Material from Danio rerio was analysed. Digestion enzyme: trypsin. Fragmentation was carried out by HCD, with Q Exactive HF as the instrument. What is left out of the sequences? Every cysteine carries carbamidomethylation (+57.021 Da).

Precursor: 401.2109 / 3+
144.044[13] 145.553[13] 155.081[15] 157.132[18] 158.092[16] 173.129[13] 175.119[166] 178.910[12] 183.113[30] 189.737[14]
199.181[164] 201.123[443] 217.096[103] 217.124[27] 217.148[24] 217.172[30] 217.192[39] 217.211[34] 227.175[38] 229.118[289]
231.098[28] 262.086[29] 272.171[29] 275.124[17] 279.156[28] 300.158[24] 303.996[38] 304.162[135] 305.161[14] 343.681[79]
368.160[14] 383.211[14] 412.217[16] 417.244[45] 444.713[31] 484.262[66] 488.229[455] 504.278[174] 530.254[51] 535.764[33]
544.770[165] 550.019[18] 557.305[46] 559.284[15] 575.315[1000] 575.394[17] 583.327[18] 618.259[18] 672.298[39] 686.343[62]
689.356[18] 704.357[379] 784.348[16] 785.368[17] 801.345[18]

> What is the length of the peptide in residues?
Number of residues: 10.

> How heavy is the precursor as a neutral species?
It is 1200.611 Da, since (m/z − 1.00728) × 3 gives that value.

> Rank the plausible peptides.
LLSSDRPEER
Posterior probability: 99%

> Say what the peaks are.
* 158.092 = y1-NH3
* 175.119 = y1
* 199.181 = a2
* 227.175 = b2
* 304.162 = y2
* 343.681 = y5++
* 444.713 = y7++
* 488.229 = y8++
* 530.254 = y4
* 535.764 = y9-H2O++
* 544.770 = y9++

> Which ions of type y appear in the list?
y1, y2, y4, y5, y7, y8 and y9.

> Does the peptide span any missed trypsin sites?
It has none.

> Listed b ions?
b2.

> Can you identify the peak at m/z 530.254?
m/z 530.254 is y4: the last 4 residues (PEER), charge 1+.